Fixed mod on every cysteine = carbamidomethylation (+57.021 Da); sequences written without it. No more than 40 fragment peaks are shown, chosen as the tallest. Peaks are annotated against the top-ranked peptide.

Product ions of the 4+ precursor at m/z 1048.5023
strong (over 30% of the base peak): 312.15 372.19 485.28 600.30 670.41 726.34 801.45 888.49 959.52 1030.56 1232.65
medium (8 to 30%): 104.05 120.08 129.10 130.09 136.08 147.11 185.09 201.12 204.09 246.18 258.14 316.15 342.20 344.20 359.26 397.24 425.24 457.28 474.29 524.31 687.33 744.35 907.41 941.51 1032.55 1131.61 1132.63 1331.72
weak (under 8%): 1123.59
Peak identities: y1 (147.11), y2 (246.18), y3 (359.26), y4 (474.29), y6 (670.41), y7 (801.45), y8 (888.49), y9 (959.52), y10 (1030.56), y11 (1131.61), y12 (1232.65), y13 (1331.72), b3 (372.19), b4 (485.28), b5 (600.30), b6 (687.33), b7 (744.35), b8 (907.41), y1-H2O (129.10), y1-NH3 (130.09), y9-H2O (941.51), b7-H2O (726.34), a3 (344.20), a4 (457.28), internal-IS (201.12), internal-ISG (258.14), internal-PVD (312.15), internal-LDS (316.15), internal-LLD (342.20), internal-PVDI (425.24), internal-PVDIV (524.31), M immonium (104.05), F immonium (120.08), Y immonium (136.08)
Putative peptide: [-17.0265]-QFLLDSGYFSDNILCHFCASMISGLVTTAASMPVDIVK (90%)
Calculated mass: 4189.9873 Da
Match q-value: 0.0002
Source protein: Mitochondrial 2-oxoglutarate/malate carrier protein (Slc25a11, Q9CR62)
Species: Mus musculus
Observed mass: 4189.980 Da
Order not shown by the fragments: Q1-L3, F9-L25, P33-V34

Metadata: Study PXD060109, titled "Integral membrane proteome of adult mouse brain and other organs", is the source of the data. Organism(s): Mus musculus. Proteolytic enzyme: trypsin.